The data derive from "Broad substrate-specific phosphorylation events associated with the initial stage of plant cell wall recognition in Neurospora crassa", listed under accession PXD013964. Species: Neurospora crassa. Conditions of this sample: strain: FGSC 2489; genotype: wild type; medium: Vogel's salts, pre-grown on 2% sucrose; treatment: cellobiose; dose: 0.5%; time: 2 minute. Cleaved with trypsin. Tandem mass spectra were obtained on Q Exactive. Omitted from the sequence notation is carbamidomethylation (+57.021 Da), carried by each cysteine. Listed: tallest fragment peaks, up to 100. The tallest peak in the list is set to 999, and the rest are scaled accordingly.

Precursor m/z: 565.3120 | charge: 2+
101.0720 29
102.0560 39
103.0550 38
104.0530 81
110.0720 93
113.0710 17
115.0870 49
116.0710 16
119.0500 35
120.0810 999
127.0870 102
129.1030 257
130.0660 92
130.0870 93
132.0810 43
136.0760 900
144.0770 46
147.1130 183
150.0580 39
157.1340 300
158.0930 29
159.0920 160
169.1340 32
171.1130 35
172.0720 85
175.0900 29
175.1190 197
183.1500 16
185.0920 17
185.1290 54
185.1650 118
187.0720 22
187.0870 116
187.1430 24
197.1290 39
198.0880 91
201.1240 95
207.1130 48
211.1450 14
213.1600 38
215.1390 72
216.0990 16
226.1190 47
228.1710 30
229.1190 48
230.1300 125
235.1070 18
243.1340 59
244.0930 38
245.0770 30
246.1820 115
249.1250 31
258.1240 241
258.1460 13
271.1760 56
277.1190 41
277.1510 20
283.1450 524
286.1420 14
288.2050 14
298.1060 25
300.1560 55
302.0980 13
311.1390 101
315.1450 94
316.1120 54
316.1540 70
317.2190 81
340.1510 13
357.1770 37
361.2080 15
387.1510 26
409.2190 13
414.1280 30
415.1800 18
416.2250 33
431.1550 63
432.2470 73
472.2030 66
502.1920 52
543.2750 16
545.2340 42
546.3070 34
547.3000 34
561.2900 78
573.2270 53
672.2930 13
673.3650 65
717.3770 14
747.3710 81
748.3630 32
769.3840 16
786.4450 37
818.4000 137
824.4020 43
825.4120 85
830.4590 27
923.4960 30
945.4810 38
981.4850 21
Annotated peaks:
y1 +K: 147.1130
y2 +V: 246.1820
y3 +D: 361.2080
y6 +NEL: 717.3770
y7 +L: 830.4590
y8 +D: 945.4810
b2 +AI: 185.1290
b3 +D: 300.1560
y1-H2O: 129.1030
y1-NH3: 130.0870
y2-H2O: 228.1710
a2: 157.1340
Imm-E: 102.0560
ID: AIDLNELDVK [90%]
Mods: none; Molecular formula: C49H84N12O18; Error: +6.0 ppm; Bonds covered: 6 of 9; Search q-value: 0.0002; Protein's organism: Neurospora crassa; Precursor neutral mass: 1128.609 Da